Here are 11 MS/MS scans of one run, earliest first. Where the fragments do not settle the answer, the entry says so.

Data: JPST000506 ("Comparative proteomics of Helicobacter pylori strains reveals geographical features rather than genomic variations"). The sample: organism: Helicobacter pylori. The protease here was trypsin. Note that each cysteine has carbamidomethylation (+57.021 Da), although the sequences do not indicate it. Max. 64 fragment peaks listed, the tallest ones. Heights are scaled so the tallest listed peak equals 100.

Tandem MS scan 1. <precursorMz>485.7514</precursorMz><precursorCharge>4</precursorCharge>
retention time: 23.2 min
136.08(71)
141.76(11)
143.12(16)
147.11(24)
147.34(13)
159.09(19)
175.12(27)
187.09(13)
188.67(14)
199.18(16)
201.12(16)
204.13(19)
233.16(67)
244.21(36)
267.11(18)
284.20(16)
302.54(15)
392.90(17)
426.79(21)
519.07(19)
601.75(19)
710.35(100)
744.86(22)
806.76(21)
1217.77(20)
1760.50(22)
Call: not identified

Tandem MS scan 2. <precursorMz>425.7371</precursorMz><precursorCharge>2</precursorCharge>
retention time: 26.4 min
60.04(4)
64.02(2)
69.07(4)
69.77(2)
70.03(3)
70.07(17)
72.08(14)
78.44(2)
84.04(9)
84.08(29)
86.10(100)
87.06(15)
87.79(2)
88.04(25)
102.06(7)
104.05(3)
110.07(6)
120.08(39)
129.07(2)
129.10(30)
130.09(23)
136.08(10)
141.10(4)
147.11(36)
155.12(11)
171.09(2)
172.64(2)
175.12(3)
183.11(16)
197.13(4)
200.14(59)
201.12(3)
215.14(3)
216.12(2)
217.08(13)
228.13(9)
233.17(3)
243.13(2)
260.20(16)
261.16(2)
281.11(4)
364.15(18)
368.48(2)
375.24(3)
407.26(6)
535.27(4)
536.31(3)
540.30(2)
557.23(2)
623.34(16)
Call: NLSEFIK
Probability correct: 40%
Also possible: NISEFIK, probability 40%
Ion assignments, assuming the first: 60.04 [imm S], 84.04 [imm E-H2O], 84.08 [imm K-NH3], 86.10 [imm L/I], 87.06 [a1], 102.06 [imm E], 120.08 [imm F], 129.10 [y1-H2O], 130.09 [y1-NH3], 147.11 [y1], 183.11 [int(LS-H2O)], 200.14 [a2], 201.12 [int(LS)], 217.08 [int(SE)], 228.13 [b2], 233.17 [int(FI-CO)], 260.20 [y2], 261.16 [int(FI)], 364.15 [int(SEF)], 407.26 [y3], 536.31 [y4], 623.34 [y5]

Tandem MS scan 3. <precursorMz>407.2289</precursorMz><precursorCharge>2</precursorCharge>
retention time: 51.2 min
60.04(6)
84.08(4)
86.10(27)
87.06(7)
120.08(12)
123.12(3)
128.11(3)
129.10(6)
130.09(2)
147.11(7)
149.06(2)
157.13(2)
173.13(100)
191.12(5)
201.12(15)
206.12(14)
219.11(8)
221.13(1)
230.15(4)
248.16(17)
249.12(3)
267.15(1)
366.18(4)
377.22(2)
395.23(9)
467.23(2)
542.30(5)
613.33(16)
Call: SLAFFTK
Probability correct: 99%
Ion assignments: 60.04 [a1], 84.08 [imm K-NH3], 86.10 [imm L/I], 120.08 [imm F], 129.10 [y1-H2O], 130.09 [y1-NH3], 147.11 [y1], 173.13 [a2], 191.12 [int(AF-CO)], 201.12 [b2], 219.11 [int(AF)], 221.13 [int(FT-CO)], 230.15 [y2-H2O], 248.16 [y2], 249.12 [int(FT)], 366.18 [int(AFF)], 377.22 [y3-H2O], 395.23 [y3], 467.23 [int(AFFT)], 542.30 [y4], 613.33 [y5]

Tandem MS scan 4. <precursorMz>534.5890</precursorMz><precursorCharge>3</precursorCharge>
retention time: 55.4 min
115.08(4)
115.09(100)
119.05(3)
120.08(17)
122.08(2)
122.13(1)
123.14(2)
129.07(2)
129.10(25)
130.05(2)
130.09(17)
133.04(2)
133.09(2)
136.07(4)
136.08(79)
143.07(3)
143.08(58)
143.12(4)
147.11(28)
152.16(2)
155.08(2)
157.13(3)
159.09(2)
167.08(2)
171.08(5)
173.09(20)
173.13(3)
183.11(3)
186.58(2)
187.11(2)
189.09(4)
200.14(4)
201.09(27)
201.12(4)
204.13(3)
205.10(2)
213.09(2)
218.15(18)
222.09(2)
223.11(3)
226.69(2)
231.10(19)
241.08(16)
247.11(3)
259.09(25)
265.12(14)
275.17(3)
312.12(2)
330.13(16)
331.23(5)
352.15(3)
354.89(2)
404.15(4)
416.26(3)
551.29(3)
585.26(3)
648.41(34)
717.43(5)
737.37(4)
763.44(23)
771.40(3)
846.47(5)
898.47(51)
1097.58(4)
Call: EEASKFFMDLADAK
Probability correct: 55%
Ion assignments: 120.08 [imm F], 129.10 [y1-H2O], 130.09 [y1-NH3], 147.11 [y1], 200.14 [y2-H2O], 201.12 [y2-NH3], 218.15 [y2], 231.10 [a2], 241.08 [b2-H2O], 259.09 [b2], 312.12 [b3-H2O], 330.13 [b3]

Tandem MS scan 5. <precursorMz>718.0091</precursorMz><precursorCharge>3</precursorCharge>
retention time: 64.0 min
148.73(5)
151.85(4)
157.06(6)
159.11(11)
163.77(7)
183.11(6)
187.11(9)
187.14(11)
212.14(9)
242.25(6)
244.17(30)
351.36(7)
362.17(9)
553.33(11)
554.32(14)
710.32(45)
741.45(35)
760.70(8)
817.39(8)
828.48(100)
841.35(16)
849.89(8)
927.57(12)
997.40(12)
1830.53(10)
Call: not identified

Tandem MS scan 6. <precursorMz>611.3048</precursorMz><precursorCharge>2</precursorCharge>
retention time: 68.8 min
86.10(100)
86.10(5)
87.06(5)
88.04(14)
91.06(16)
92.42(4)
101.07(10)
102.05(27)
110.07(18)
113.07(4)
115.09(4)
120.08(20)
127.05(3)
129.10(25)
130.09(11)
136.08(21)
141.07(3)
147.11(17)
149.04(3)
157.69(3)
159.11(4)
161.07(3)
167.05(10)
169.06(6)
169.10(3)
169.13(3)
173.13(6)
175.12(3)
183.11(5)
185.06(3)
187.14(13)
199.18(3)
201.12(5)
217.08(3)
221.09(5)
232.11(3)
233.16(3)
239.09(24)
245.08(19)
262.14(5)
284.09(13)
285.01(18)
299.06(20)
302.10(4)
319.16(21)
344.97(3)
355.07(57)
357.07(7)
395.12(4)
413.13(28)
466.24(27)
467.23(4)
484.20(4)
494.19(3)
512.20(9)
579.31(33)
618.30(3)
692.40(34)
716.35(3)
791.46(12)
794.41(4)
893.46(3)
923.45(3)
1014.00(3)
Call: EGDEVILFGDK
Probability correct: 99%
Ion assignments: 86.10 [imm L/I], 88.04 [imm D], 102.05 [a1], 120.08 [imm F], 129.10 [y1-H2O], 130.09 [y1-NH3], 147.11 [y1], 169.06 [b2-H2O], 217.08 [int(DE-CO)], 245.08 [int(DE)], 262.14 [y2], 284.09 [b3-H2O], 302.10 [b3], 319.16 [y3], 413.13 [b4-H2O], 512.20 [b5-H2O], 579.31 [y5], 692.40 [y6], 791.46 [y7]

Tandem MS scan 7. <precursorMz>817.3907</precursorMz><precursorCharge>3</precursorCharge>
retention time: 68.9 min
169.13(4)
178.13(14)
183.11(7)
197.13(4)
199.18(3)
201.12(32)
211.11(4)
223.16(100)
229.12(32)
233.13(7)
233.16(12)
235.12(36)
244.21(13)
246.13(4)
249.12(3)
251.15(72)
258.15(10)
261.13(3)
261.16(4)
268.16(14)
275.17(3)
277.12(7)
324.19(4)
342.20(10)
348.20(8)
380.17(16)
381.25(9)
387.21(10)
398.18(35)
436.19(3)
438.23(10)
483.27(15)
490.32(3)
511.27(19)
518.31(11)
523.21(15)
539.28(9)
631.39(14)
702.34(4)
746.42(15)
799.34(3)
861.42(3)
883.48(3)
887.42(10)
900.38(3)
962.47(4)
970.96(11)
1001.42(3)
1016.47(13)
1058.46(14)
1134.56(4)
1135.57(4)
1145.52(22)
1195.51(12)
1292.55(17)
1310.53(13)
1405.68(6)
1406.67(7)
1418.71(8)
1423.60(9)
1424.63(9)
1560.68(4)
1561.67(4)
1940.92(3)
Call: unidentified
Some peaks fit a peptide that may have been co-isolated: YPHIPVALHLDHGTTFESCEK, charge 3, m/z 817.73; its peaks: 261.13 [b2], 398.18 [b3], 436.19 [y3], 511.27 [b4], 523.21 [y4], 900.38 [y7], 1001.42 [y8], 1195.51 [y10], 1310.53 [y11], 1560.68 [y13], 1940.92 [y17]

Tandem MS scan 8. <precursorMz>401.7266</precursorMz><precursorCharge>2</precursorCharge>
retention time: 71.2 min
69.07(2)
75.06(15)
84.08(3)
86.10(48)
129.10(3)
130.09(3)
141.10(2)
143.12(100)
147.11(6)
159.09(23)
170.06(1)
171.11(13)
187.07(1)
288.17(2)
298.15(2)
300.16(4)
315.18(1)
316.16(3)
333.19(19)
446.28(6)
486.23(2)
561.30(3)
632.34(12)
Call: GIADIWK
Probability correct: 99%
Ion assignments: 84.08 [imm K-NH3], 86.10 [imm L/I], 129.10 [y1-H2O], 130.09 [y1-NH3], 143.12 [a2], 147.11 [y1], 159.09 [imm W], 171.11 [b2], 187.07 [int(AD)], 300.16 [int(IAD)], 315.18 [y2-H2O], 316.16 [y2-NH3], 333.19 [y2], 446.28 [y3], 486.23 [int(ADIW)], 561.30 [y4], 632.34 [y5]

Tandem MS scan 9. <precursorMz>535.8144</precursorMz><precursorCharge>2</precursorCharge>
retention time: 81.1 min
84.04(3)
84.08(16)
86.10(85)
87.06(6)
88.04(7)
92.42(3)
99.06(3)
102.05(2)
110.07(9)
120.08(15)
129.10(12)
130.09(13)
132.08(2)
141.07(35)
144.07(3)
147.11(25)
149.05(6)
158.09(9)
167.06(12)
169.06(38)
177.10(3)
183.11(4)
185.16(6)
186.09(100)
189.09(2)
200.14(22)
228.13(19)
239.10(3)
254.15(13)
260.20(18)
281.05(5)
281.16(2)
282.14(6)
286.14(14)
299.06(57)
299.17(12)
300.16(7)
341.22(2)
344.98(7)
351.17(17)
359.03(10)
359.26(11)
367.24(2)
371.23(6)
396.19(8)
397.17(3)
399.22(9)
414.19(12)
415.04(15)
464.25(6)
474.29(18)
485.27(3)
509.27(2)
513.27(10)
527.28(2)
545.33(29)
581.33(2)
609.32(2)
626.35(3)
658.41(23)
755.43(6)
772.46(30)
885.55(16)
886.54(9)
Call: ANLNLADVIK
Probability correct: 99%
Ion assignments: 84.08 [imm K-NH3], 86.10 [imm L/I], 87.06 [imm N], 88.04 [imm D], 129.10 [y1-H2O], 130.09 [y1-NH3], 147.11 [y1], 158.09 [a2], 169.06 [b2-NH3], 186.09 [b2], 200.14 [int(NL-CO)], 228.13 [int(NL)], 260.20 [y2], 281.16 [b3-H2O], 282.14 [b3-NH3], 286.14 [int(ADV)], 299.17 [b3], 300.16 [int(LAD)], 341.22 [int(LNL)], 359.26 [y3], 396.19 [b4-NH3], 399.22 [int(LADV)], 414.19 [int(NLAD)], 474.29 [y4], 509.27 [b5-NH3], 545.33 [y5], 658.41 [y6], 755.43 [y7-NH3], 772.46 [y7], 885.55 [y8]

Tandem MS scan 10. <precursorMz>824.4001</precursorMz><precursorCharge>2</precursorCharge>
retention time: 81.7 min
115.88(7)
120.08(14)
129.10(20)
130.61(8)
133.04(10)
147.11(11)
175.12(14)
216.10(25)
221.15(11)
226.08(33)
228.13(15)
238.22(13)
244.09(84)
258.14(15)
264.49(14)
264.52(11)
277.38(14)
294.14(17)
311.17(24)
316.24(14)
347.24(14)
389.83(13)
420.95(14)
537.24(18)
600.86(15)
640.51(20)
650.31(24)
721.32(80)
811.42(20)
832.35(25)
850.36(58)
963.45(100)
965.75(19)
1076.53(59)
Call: ENLNTIIEGDCLEK
Probability correct: 90%
Ion assignments: 129.10 [y1-H2O], 133.04 [imm C(cam)], 147.11 [y1], 216.10 [a2], 226.08 [b2-H2O], 228.13 [int(NL)], 244.09 [b2], 258.14 [y2-H2O], 721.32 [y6], 832.35 [y7-H2O], 850.36 [y7], 963.45 [y8], 1076.53 [y9]

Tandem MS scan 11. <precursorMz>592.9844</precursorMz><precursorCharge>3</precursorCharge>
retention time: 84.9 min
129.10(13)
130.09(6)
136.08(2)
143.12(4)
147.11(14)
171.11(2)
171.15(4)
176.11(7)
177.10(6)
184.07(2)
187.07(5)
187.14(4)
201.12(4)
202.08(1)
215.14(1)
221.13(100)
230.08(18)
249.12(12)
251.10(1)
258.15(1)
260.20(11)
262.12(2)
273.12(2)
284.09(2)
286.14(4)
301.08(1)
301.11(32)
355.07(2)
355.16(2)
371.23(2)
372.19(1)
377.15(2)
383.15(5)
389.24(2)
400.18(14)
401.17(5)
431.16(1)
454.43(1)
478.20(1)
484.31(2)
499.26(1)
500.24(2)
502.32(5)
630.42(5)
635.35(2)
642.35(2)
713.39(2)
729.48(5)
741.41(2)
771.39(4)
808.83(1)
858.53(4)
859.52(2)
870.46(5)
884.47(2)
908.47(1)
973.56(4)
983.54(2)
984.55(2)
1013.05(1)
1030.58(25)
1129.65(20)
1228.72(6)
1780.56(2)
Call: TFNDAVVGDEVKIELK
Probability correct: 50%
Also possible: TFNDAVVGDEVKIEIK, probability 50%
Ion assignments, assuming the first: 129.10 [y1-H2O], 130.09 [y1-NH3], 143.12 [int(AV-CO)], 147.11 [y1], 171.11 [int(AV)], 187.07 [int(DA)], 202.08 [int(ND-CO)], 221.13 [a2], 230.08 [int(ND)], 249.12 [b2], 260.20 [y2], 262.12 [int(FN)], 286.14 [int(DAV)], 301.11 [int(NDA)], 371.23 [y3-H2O], 377.15 [int(FND)], 389.24 [y3], 400.18 [int(NDAV)], 401.17 [int(VGDE)], 478.20 [b4], 484.31 [y4-H2O], 502.32 [y4], 630.42 [y5], 729.48 [y6], 858.53 [y7], 973.56 [y8], 1030.58 [y9], 1129.65 [y10], 1228.72 [y11]